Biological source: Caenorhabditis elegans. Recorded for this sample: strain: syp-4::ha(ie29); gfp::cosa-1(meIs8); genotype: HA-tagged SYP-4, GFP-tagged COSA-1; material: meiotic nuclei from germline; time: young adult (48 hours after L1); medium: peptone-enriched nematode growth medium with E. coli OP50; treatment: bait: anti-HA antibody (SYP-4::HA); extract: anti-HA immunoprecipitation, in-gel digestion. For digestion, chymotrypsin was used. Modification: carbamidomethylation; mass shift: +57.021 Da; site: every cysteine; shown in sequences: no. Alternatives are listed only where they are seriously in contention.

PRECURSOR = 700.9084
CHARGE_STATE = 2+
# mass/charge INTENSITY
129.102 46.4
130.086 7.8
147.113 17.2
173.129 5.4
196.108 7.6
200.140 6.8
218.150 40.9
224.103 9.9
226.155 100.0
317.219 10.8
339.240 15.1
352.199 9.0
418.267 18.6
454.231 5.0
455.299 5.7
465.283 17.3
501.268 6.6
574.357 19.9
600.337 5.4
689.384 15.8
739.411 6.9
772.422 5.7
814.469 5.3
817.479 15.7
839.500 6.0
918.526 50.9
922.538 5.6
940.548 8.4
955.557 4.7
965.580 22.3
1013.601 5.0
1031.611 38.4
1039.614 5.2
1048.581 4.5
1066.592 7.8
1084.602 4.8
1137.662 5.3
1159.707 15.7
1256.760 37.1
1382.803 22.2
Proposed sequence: GSPKITKDGVTVAK
Assignment confidence: 0.99
Mods: none
Monoisotopic mass: 1399.8035 Da
Mass error: -0.9 ppm
Bonds covered: 11 of 13
Precursor neutral mass: 1399.802 Da
Peak assignments: 147.113 -> y1, 218.150 -> y2, 317.219 -> y3, 418.267 -> y4, 574.357 -> y6, 689.384 -> y7, 817.479 -> y8, 918.526 -> y9, 1031.611 -> y10, 1159.707 -> y11, 1256.760 -> y12, 1084.602 -> b11, 129.102 -> y1-H2O, 130.086 -> y1-NH3, 200.140 -> y2-H2O, 1013.601 -> y10-H2O, 224.103 -> b3-H2O, 352.199 -> b4-H2O, 465.283 -> b5-H2O, 1066.592 -> b11-H2O, 226.155 -> PK internal, 339.240 -> PKI internal